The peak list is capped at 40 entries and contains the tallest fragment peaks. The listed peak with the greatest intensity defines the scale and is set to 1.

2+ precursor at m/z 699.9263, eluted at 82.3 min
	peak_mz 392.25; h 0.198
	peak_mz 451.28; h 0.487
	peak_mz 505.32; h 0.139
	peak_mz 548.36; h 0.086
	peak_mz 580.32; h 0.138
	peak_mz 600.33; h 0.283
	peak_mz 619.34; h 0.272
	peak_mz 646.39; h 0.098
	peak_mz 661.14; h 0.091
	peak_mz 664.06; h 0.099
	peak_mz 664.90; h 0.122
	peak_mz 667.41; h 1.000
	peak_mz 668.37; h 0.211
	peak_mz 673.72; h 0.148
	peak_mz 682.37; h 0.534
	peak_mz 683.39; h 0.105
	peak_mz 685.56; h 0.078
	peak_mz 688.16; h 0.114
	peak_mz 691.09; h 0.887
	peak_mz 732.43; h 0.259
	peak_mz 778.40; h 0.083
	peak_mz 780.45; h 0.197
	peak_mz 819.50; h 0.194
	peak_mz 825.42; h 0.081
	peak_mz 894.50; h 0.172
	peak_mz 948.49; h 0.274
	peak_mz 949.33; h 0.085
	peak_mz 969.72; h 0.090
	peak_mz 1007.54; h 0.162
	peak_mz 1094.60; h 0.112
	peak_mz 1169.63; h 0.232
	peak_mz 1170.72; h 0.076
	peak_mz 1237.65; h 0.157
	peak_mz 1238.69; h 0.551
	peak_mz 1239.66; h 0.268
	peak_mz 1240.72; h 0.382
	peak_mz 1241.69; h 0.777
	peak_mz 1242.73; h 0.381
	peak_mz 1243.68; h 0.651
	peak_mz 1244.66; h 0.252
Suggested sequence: (tmtpro)-SLNLSEK(tmtpro) (confidence 99%)
Modified residues: a TMTpro tag on the N-terminus and a TMTpro tag on K7; Formula: C49[13C]14H109N11[15N]4O19; Calculated monoisotopic mass: 1397.8375 Da; Share of listed intensity explained: 44%; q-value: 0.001; Organism: Homo sapiens; Observed mass: 1397.838 Da; Residues whose order the peaks leave open: none
Fragment matches: b1 at 392.25, y1 at 451.28, b2 at 505.32, y2 at 580.32, b3 at 619.34, y3 at 667.41, y3 isotope at 668.37, precursor-H2O++ at 691.09, b4 at 732.43, y4 at 780.45, b5 at 819.50, y5 at 894.50, b6 at 948.49, b6 isotope at 949.33, y6 at 1007.54

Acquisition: organism=Homo sapiens. Recorded for this sample: strain: HEK293; material: streptavidin pulldown of cell lysate; extract: biotinylated proteins (BASU proximity labelling, streptavidin enrichment); mixed conditions: ZIKV sfRNA-BoxB or control RNA motif, Zika virus or mock infection. The proteins were cleaved with trypsin. The peptide ions were fragmented by CID; the mass spectrometer was Q Exactive HF. Low-resolution MS/MS; allow 0.5 m/z on fragment masses.